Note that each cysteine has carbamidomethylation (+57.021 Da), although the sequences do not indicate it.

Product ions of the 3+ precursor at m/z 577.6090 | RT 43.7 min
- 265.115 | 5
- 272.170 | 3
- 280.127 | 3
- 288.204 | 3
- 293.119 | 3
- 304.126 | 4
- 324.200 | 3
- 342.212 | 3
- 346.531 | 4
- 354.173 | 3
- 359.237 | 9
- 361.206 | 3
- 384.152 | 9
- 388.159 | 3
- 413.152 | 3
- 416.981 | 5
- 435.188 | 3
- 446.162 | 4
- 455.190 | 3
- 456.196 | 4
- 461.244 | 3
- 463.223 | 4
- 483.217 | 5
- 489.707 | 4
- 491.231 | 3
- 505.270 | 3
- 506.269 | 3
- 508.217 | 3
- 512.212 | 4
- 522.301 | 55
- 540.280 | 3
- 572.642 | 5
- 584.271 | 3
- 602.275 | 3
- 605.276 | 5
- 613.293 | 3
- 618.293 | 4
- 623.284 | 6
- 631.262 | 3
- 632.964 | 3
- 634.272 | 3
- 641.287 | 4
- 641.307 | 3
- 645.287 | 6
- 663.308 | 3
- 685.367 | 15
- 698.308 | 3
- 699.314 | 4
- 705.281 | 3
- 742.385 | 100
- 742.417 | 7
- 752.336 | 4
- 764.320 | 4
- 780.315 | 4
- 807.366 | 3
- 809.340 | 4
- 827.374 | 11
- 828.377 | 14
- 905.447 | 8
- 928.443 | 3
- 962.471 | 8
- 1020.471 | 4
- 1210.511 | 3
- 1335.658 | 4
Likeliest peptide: GKEYYQGYGYYAIR
ID confidence: confident
Molecular formula: C82H111N19O23
Mass error: -2.8 ppm
Backbone bonds with an ion: 8 of 13
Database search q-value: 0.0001
Protein: Alpha-2-macroglobulin-like (A0A8C9XB82)
Protein positions: 635-648
Residues the ladder does not order: G1-Y5, I13-R14
Interpreted peaks:
| m/z | ion |
|---|---|
| 288.204 | y2 +IR |
| 359.237 | y3 +A |
| 522.301 | y4 +Y |
| 685.367 | y5 +Y |
| 742.385 | y6 +G |
| 905.447 | y7 +Y |
| 962.471 | y8 +G |
| 641.287 | b5 |
| 605.276 | b10^2 |
| 342.212 | y3-NH3 |
| 505.270 | y4-NH3 |
| 623.284 | b5-H2O |
| 752.336 | b6-NH3 |
| 809.340 | b7-NH3 |
| 613.293 | a5 |
| 384.152 | int(YGY) |
| 455.190 | int(YYQ) |
| 512.212 | int(YYQG) |
| 584.271 | int(KEYY) |

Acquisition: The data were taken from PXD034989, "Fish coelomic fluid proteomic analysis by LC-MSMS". The digest was prepared with trypsin. The peptides were measured on timsTOF Pro.